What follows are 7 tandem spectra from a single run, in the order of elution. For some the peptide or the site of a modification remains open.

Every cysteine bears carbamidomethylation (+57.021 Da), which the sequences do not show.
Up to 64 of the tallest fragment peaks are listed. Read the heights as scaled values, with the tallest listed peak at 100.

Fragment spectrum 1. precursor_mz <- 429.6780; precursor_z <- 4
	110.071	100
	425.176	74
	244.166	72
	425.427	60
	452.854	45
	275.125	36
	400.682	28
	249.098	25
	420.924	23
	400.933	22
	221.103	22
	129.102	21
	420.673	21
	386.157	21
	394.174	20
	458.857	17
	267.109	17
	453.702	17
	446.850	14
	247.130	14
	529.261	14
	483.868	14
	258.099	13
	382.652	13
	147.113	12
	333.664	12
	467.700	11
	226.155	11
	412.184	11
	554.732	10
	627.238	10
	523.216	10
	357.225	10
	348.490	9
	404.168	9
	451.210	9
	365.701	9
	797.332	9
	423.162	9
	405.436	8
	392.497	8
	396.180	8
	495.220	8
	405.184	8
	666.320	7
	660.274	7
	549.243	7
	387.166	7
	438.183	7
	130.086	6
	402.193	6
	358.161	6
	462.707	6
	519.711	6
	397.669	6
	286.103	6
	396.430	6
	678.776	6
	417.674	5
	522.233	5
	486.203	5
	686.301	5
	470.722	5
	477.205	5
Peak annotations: 110.071 -> immonium H; 129.102 -> y1-H2O+; 130.086 -> y1-NH3+; 147.113 -> y1+; 226.155 -> y2-H2O+; 244.166 -> y2+; 247.130 -> internal HH-CO; 249.098 -> b2-H2O+; 267.109 -> b2+; 275.125 -> internal HH; 333.664 -> y6-H3PO4++; 382.652 -> y6++; 386.157 -> b3-H2O+; 392.497 -> y9+++; 402.193 -> y7-H3PO4++; 404.168 -> b3+; 405.184 -> precursor-H3PO4++++; 405.436 -> precursor-H3PO4++++ 13C; 412.184 -> internal HHH; 425.176 -> precursor-H2O++++; 425.427 -> precursor-NH3++++; 438.183 -> y10+++; 467.700 -> b7-H2O++; 470.722 -> y8-H3PO4++; 483.868 -> y11+++; 519.711 -> y8++; 523.216 -> b4-H2O+; 529.261 -> y5-H3PO4+; 549.243 -> internal HHHH; 627.238 -> y5+; 660.274 -> b5-H2O+; 666.320 -> y6-H3PO4+; 797.332 -> b6-H2O+
Candidates, best first:
1. EHHHHHHHSES(+79.97)PK	0.90
2. EHHHHHHHS(+79.97)ESPK	0.05
Positional isomers that this scan does not fully resolve.
Observed mass: 1714.683 Da

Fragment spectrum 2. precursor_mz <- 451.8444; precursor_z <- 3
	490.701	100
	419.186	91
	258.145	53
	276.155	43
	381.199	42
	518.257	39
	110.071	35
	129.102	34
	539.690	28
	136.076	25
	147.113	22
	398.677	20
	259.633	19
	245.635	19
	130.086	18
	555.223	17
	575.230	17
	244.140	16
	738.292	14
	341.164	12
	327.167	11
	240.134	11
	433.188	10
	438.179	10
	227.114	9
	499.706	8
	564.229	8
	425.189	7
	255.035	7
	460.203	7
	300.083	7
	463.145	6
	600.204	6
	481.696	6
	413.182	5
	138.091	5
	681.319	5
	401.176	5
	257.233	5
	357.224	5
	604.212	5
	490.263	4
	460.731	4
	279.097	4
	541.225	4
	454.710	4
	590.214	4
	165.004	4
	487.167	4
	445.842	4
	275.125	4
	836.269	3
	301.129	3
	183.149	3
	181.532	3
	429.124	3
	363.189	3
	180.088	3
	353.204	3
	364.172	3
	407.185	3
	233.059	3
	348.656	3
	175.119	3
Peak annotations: 110.071 -> immonium H; 129.102 -> y1-H2O+; 130.086 -> y1-NH3+; 136.076 -> immonium Y; 147.113 -> y1+; 227.114 -> b2-NH3+; 244.140 -> b2+; 258.145 -> y2-H2O+; 259.633 -> b4++; 275.125 -> internal HH; 276.155 -> y2+; 279.097 -> internal YD; 301.129 -> internal HY; 341.164 -> b5++; 353.204 -> a3+; 363.189 -> b3-H2O+; 364.172 -> b3-NH3+; 381.199 -> b3+; 398.677 -> b6++; 419.186 -> precursor-H3PO4+++; 433.188 -> b7-H3PO4++; 438.179 -> y7-H3PO4++; 445.842 -> precursor-H2O+++; 460.203 -> y4-H3PO4+; 487.167 -> y7++; 490.263 -> a4+; 490.701 -> b8-H3PO4++; 518.257 -> b4+; 539.690 -> b8++; 555.223 -> b9-H3PO4++; 575.230 -> y5-H3PO4+; 604.212 -> b9++; 681.319 -> b5+; 738.292 -> y6-H3PO4+; 836.269 -> y6+
Candidates, best first:
1. SRHHYDS(+79.97)DEK	0.99
Observed mass: 1352.511 Da

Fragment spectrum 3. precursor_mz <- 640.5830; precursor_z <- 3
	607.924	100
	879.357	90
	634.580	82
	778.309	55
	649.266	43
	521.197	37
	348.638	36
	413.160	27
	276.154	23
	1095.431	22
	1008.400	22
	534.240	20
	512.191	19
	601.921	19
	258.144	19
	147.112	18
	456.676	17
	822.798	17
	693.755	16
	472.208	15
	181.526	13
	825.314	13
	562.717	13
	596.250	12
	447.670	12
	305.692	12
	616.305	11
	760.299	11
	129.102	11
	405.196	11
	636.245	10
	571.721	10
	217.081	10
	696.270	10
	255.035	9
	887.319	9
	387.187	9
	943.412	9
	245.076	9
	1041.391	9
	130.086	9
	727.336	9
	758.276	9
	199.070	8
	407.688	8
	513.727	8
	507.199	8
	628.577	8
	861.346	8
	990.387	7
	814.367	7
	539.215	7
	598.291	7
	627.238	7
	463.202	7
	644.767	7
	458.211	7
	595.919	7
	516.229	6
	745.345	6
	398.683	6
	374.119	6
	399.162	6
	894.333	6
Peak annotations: 129.102 -> y1-H2O+; 130.086 -> y1-NH3+; 147.112 -> y1+; 199.070 -> internal ES-H2O; 217.081 -> internal ES; 245.076 -> internal ED; 258.144 -> y2-H2O+; 276.154 -> y2+; 348.638 -> b5++; 374.119 -> internal EDE; 387.187 -> y3-H2O+; 405.196 -> y3+; 407.688 -> b7-H3PO4++; 413.160 -> b6++; 447.670 -> b7-H2O++; 456.676 -> b7++; 472.208 -> b8-H3PO4++; 512.191 -> b8-H2O++; 516.229 -> y4-H2O+; 521.197 -> b8++; 534.240 -> y4+; 539.215 -> y9-H2O++; 562.717 -> b9-H2O++; 571.721 -> b9++; 598.291 -> b5-H3PO4+; 607.924 -> precursor-H3PO4+++; 627.238 -> b10-H2O++; 634.580 -> precursor-H2O+++; 636.245 -> b10++; 644.767 -> b11-H3PO4++; 649.266 -> y5+; 693.755 -> b11++; 696.270 -> b5+; 727.336 -> b6-H3PO4+; 758.276 -> b12++; 760.299 -> y6-H2O+; 778.309 -> y6+; 814.367 -> b7-H3PO4+; 822.798 -> b13++; 825.314 -> b6+; 861.346 -> y7-H2O+; 879.357 -> y7+; 887.319 -> b14++; 894.333 -> b7-H2O+; 943.412 -> b8-H3PO4+; 990.387 -> y8-H2O+; 1008.400 -> y8+; 1041.391 -> b8+; 1095.431 -> y9+
Candidates, best first:
1. KRS(+79.97)EDESETEDEEEK	0.98
Observed mass: 1918.727 Da

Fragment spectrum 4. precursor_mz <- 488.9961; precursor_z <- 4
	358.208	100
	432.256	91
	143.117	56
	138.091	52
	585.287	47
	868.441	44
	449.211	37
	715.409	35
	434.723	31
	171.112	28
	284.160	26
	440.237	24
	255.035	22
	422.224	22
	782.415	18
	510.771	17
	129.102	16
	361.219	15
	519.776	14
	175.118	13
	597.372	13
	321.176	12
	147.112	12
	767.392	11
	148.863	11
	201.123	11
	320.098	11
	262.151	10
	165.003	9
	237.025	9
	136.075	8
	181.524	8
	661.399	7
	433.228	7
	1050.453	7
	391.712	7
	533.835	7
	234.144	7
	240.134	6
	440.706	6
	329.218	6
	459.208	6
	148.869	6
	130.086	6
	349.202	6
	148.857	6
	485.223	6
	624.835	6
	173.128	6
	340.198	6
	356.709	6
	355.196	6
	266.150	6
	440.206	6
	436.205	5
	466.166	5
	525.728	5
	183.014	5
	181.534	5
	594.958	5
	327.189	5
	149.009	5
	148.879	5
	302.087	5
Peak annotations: 136.075 -> immonium Y; 173.128 -> a2+; 175.118 -> y1+; 201.123 -> b2+; 284.160 -> b3-H2O+; 391.712 -> y7++; 440.237 -> y8++; 782.415 -> y7+
Candidates, best first:
1. TVTYKHMDPPPAPVQDR at M+1	0.55
2. another sequence or form	0.45
Observed mass: 1951.955 Da (M+1 peak)

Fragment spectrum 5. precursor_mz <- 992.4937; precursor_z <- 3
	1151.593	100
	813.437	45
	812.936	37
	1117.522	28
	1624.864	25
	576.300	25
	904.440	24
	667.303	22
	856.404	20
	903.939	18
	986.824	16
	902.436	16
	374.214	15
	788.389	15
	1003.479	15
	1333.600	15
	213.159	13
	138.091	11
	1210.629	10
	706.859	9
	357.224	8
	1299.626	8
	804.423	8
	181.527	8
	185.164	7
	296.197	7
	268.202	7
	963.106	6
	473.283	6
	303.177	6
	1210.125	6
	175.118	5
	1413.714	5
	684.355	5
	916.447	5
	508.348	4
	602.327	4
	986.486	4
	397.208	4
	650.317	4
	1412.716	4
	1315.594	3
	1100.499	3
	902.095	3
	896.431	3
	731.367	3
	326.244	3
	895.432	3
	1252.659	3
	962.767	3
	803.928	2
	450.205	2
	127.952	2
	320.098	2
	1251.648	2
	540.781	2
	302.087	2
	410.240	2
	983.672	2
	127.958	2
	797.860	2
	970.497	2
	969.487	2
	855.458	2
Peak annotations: no ion series assigned
Candidates, best first: no peptide assigned
Observed mass: 2974.459 Da

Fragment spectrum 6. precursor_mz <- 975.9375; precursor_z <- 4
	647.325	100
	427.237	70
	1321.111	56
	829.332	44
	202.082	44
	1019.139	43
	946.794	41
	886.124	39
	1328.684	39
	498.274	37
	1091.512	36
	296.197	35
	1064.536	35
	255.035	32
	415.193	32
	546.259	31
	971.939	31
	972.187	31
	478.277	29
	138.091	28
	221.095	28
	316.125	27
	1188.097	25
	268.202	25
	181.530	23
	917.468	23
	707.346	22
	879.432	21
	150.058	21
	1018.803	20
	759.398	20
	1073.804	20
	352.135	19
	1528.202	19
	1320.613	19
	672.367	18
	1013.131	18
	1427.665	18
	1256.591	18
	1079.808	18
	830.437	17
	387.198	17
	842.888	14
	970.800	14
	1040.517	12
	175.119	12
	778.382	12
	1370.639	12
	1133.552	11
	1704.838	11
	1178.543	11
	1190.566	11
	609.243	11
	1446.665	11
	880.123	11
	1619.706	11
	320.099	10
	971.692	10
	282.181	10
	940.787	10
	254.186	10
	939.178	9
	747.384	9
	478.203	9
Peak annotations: 175.119 -> y1+; 478.277 -> y4+; 546.259 -> y10++; 707.346 -> y6+; 778.382 -> y7+; 842.888 -> y16++; 879.432 -> y8+; 1091.512 -> y10+; 1178.543 -> y11+; 1446.665 -> y14+
Candidates, best first:
1. YVEVFKS(+79.97)NS(+79.97)VEMDWVLKHTGPNSPDTANDGFVR at M+2	0.80
2. another sequence or form	0.20
Observed mass: 3899.721 Da (M+2 peak)

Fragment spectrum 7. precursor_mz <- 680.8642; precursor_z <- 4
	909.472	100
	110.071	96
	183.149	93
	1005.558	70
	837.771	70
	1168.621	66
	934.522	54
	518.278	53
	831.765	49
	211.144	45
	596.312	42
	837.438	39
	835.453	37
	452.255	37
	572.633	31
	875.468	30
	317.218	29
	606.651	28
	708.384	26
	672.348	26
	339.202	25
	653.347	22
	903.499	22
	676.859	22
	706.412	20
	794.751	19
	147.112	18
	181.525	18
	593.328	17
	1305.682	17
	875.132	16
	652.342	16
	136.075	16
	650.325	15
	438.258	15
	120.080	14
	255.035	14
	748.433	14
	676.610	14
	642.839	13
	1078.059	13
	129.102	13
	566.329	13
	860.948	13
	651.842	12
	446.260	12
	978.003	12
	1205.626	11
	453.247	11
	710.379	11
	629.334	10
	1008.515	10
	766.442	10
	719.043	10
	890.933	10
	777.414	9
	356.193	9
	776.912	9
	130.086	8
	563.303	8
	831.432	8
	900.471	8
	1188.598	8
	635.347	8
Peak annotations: 110.071 -> immonium H; 120.080 -> immonium F; 129.102 -> y1-H2O+; 130.086 -> y1-NH3+; 136.075 -> immonium Y; 147.112 -> y1+; 183.149 -> a2+; 211.144 -> b2+; 317.218 -> y3+; 339.202 -> b3+; 356.193 -> internal LQN; 446.260 -> y4+; 452.255 -> b8++; 453.247 -> b4+; 518.278 -> b15+++; 566.329 -> b5+; 572.633 -> b16+++; 593.328 -> y5+; 596.312 -> b17+++; 606.651 -> y17+++; 629.334 -> b18+++; 635.347 -> b6-H2O+; 642.839 -> b13-H2O++; 651.842 -> b13++; 652.342 -> y18+++; 653.347 -> y11++; 672.348 -> b19+++; 676.610 -> precursor-NH3++++; 676.859 -> precursor-NH3++++ 13C; 706.412 -> y6+; 708.384 -> b14++; 719.043 -> y20+++; 748.433 -> b7-H2O+; 766.442 -> b7+; 776.912 -> b15++; 777.414 -> b15++ 13C; 794.751 -> y22+++; 835.453 -> y7+; 837.438 -> y23+++; 837.771 -> y23+++ 13C; 860.948 -> y16++; 875.132 -> y24+++; 875.468 -> y24+++ 13C; 900.471 -> y17-H2O++; 903.499 -> b8+; 909.472 -> y17++; 934.522 -> y8+; 978.003 -> y18++; 1005.558 -> y9+; 1078.059 -> y20++; 1168.621 -> y10+; 1305.682 -> y11+
Candidates, best first:
1. PLQNLSLHPGSSALHYAVELFEGLK	0.90
Observed mass: 2719.428 Da

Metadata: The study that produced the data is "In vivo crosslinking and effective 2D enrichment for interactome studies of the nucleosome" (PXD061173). organism=Homo sapiens. Sample details: strain: K562; material: whole cells; treatment: in vivo crosslinking with DSBSO; dose: 2 mM DSBSO; extract: DBCO bead affinity enrichment of crosslinked peptides, size exclusion fractionation; fraction: SEC fraction 9. For digestion, trypsin was used. For these measurements the instrument was Orbitrap Eclipse and fragmentation was done by HCD.